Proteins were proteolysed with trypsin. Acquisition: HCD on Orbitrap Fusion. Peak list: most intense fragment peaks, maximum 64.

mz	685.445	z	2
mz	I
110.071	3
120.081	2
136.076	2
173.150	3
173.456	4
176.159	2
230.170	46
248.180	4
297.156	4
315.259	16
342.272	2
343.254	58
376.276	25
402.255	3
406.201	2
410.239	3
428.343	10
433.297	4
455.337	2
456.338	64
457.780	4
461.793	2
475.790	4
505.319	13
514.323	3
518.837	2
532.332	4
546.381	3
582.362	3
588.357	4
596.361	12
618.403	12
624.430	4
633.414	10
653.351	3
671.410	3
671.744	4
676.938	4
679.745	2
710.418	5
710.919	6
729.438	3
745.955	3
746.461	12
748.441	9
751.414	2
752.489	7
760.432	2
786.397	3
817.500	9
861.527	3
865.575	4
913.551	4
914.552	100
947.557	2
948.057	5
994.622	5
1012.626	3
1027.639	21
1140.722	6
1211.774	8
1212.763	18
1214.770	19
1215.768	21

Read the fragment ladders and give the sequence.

With m/z 685.445 and charge 2+, the precursor has a neutral mass of 1368.875 Da.

y series, C-terminal end first, starting from the mass of water plus a proton (19.018):
y1 376.276: +357.258 = K(+229.16)
y2 505.319: +129.043 = E
y3 618.403: +113.084 = L/I
y4 746.461: +128.058 = Q
y5 817.500: +71.039 = A
y6 914.552: +97.052 = P
y7 1027.639: +113.087 = L/I
Delta mass, final y ion to intact peptide (MH+): 342.24 = L/I with the terminal +229.16

Series: b; read from: N-terminus; start: a proton (1.007):
b1 343.254: +342.247 = L/I with the terminal +229.16
b2 456.338: +113.084 = L/I
b4 624.430: +168.092 = possibly A + P
b5 752.489: +128.059 = Q
b6 865.575: +113.086 = L/I
b7 994.622: +129.047 = E
Difference between MH+ less water and the last b ion: 357.25 = K(+229.16)

The peptide matched here is [+229.1629]-LLPAQIEK[+229.1629]; its mass is calculated as 1368.875 Da. Caveat: nothing in these steps tells L from I.

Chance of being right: 99%
Fragment assignments:
230.170 → tag ion
297.156 → internal PAQ
315.259 → a1
343.254 → b1
376.276 → y1
410.239 → internal LPAQ
428.343 → a2
456.338 → b2
457.780 → y6 2+
505.319 → y2
514.323 → y7 2+
618.403 → y3
624.430 → b4
676.938 → prec-NH3 2+
729.438 → y4-NH3
746.461 → y4
752.489 → b5
817.500 → y5
865.575 → b6
914.552 → y6
994.622 → b7
1027.639 → y7